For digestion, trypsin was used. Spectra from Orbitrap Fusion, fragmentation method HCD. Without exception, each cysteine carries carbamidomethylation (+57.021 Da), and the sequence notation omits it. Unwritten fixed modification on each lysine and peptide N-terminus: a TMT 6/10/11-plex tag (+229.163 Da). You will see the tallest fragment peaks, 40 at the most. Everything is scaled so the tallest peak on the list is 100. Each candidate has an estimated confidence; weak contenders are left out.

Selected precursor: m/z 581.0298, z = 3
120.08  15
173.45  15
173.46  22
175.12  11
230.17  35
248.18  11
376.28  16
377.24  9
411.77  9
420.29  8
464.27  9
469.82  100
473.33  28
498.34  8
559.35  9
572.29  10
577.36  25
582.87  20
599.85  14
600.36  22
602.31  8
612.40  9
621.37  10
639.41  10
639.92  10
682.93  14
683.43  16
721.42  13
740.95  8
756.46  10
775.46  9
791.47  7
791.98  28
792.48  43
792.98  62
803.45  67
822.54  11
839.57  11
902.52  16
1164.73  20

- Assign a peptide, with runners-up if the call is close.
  {"FSLPEVPLRPK": "99%"}

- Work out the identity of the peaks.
  120.08 [imm F]; 230.17 [tag ion]; 376.28 [y1]; 377.24 [b1]; 411.77 [y5-NH3²⁺]; 420.29 [y5²⁺]; 464.27 [b2]; 469.82 [y6²⁺]; 473.33 [y2]; 577.36 [b3]; 582.87 [y8²⁺]; 612.40 [y3-NH3]; 639.41 [y9²⁺]; 639.92 [y9²⁺ iso1]; 682.93 [y10²⁺]; 683.43 [y10²⁺ iso1]; 775.46 [a5]; 803.45 [b5]; 822.54 [y5-NH3]; 839.57 [y5]; 902.52 [b6]; 1164.73 [y8]